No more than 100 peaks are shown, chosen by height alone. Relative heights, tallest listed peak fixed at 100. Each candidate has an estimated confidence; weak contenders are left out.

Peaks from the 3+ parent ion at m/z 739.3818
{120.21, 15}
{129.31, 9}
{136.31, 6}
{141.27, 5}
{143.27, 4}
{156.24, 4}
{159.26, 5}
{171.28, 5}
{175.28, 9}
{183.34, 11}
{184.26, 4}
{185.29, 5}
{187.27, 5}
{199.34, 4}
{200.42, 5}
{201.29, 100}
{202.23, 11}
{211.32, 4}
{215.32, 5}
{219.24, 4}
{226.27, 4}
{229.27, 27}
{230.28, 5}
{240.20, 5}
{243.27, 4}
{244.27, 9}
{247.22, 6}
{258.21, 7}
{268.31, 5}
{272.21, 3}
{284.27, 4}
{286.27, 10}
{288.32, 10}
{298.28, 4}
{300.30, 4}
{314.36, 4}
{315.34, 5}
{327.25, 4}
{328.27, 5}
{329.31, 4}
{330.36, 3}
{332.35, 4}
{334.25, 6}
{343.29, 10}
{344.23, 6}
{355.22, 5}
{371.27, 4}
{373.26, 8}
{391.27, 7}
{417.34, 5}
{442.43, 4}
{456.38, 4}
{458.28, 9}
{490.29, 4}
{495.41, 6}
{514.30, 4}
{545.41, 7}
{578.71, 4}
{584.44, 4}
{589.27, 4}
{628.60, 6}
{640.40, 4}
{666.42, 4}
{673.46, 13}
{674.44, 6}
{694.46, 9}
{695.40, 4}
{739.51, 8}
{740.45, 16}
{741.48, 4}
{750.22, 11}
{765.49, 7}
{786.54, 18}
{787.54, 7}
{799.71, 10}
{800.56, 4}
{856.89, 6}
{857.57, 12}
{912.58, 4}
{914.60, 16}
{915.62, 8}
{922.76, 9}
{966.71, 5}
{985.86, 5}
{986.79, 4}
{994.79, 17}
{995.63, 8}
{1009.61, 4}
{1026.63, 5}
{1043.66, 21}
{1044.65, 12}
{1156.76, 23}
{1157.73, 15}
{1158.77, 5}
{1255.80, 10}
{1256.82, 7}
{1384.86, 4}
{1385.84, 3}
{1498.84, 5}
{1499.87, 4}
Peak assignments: [(175.28, "y1 +R"), (288.32, "y2 +I"), (417.34, "y3 +E"), (545.41, "y4 +Q"), (673.46, "y5 +Q"), (786.54, "y6 +L"), (914.60, "y7 +K"), (1043.66, "y8 +E"), (1156.76, "y9 +I"), (1255.80, "y10 +V"), (628.60, "y10++"), (1384.86, "y11 +E"), (1498.84, "y12 +N"), (750.22, "y12++"), (799.71, "y13++ +V"), (922.76, "y15++ +MD"), (994.79, "y17++ +GS"), (229.27, "b2 +DL"), (286.27, "b3 +G"), (373.26, "b4 +S"), (1026.63, "y8-NH3"), (268.31, "b3-H2O"), (355.22, "b4-H2O"), (201.29, "a2"), (258.21, "a3"), (674.44, "y5 iso1"), (787.54, "y6 iso1"), (915.62, "y7 iso1"), (1044.65, "y8 iso1"), (1157.73, "y9 iso1"), (1256.82, "y10 iso1"), (1385.84, "y11 iso1"), (1499.87, "y12 iso1")]
Proposed peptide: DLGSMDVNEVIEKLQQEIR
Confidence in the match: 99%
Mods: none | Chemical formula: C93H158N26O34S | Precursor error: +3.7 ppm | Matched intensity: 54% | Backbone bonds with an ion: 16 of 18 | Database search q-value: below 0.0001 | Source protein: Threonine--tRNA ligase (thrS, Q8XE27) | Position in protein: 615-633 | Observed mass: 2215.124 Da | Order not fixed by the main ion series: D1-L2, M5-D6

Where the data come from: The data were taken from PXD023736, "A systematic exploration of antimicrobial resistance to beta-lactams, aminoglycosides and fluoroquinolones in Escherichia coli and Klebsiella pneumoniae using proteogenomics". The material is from Escherichia coli. Recorded for this sample: material: cell pellet; medium: Mueller-Hinton II broth; time: overnight culture. Protease for the digest: trypsin. Instrument: Orbitrap Fusion Lumos (fragmentation by HCD). MS2 resolution: low (0.5 m/z tolerance).